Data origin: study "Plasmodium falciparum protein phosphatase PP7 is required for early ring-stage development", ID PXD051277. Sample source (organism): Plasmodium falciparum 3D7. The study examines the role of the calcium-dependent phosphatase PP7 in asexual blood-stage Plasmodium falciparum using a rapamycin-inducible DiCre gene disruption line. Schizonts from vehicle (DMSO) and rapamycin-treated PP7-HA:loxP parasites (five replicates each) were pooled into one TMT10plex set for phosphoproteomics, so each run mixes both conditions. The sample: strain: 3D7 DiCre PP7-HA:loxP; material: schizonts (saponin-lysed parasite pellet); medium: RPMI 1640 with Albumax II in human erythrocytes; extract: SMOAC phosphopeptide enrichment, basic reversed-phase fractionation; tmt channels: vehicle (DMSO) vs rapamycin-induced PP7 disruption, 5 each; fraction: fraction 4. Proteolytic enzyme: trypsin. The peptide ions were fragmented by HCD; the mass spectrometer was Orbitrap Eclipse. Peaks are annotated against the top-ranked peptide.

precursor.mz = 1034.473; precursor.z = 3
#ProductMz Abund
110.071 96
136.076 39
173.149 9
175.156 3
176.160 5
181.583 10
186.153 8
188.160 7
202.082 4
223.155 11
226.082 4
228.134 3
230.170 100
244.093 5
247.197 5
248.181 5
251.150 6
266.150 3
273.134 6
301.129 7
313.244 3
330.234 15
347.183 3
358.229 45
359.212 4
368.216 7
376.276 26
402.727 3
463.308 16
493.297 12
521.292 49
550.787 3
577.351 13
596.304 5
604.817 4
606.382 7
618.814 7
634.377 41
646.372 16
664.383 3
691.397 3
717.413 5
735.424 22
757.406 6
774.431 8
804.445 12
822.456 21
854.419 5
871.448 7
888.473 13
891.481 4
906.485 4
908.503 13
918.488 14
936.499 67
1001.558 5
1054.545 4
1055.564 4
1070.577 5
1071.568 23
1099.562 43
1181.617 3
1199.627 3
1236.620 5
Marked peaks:
376.28  y(1)
463.31  y(2)
577.35  y(3)
358.23  b(1)
521.29  b(2)
634.38  b(3)
735.42  b(4)
822.46  b(5)
936.50  b(6)
1099.56  b(7)
1236.62  b(8)
618.81  b(8)++
854.42  b(12)++
223.16  y(2)-H2O++
646.37  y(4)-H3PO4
774.43  y(5)-H3PO4
888.47  y(6)-H3PO4
1001.56  y(7)-H3PO4
717.41  b(4)-H2O
804.45  b(5)-H2O
918.49  b(6)-H2O
330.23  a(1)
493.30  a(2)
606.38  a(3)
908.50  a(6)
1071.57  a(7)
202.08  internal-SN
226.08  internal-NE-H2O
228.13  internal-IN
244.09  internal-NE
251.15  internal-HI
273.13  internal-YH-CO
301.13  internal-YH
110.07  imm H
136.08  imm Y
230.17  intact tag
Sequence: [TMT6plex]-QYITSNYHINEDQS[Phospho]INQS[Phospho]NSK[TMT6plex]
Conf.: 99%
Next best: n/a
Chemical formula: C120[13C]8H201N33[15N]2O50P2
Matched intensity: 86%
Protein match: Uncharacterized protein (PF3D7_1308400, C0H5A6)
Organism: Plasmodium falciparum
Observed mass: 3100.397 Da
Order taken from the database: I9-D12, Q13-S18